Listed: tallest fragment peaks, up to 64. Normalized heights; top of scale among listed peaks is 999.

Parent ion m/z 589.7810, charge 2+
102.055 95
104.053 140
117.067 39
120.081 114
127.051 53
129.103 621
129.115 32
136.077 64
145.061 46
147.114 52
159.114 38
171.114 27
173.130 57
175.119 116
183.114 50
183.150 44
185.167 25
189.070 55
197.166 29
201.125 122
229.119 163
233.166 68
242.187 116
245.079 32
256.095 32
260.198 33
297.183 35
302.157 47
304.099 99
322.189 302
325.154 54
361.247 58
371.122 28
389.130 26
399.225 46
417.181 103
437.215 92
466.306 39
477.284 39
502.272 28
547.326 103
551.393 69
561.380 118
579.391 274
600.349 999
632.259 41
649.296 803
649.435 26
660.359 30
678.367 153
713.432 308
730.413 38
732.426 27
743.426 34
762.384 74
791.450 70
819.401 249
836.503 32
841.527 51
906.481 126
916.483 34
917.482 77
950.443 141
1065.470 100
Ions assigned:
175.119	y1
322.189	y2
437.215	y3
649.296	y5
325.154	y5²⁺
762.384	y6
819.401	y7
950.443	y8
1065.470	y9
229.119	b2
417.181	b4
201.125	a2
304.099	DMG internal
104.053	immonium M
120.081	immonium F
129.115	immonium R
Interpretation: LDMGLPDDFR (confidence 0.99)
Modified residues: none; Formula: C51H79N13O17S; Monoisotopic mass: 1177.5438 Da; Error: +3.1 ppm; Explained intensity: 37%; Backbone bonds with an ion: 8 of 9; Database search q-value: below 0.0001; Protein match: CRISPR-associated protein TM1802 (Cas_TM1802) (SAMN02745219_03415, A0A1M6MEN3); Position in protein: 643-652; Precursor neutral mass: 1177.547 Da; Residues the ladder does not order: P6-D7

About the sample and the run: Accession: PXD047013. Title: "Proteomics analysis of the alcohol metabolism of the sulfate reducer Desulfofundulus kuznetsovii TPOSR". The material is from Desulfofundulus sp. TPOSR. Recorded for this sample: strain: TPOSR (DSM 110707); genome: GCF_011393055.1; material: cells; treatment: lactate (20 mM) as electron donor; time: mid-exponential phase. Digestion of the proteins employed trypsin. Instrument: Orbitrap Exploris 480, HCD.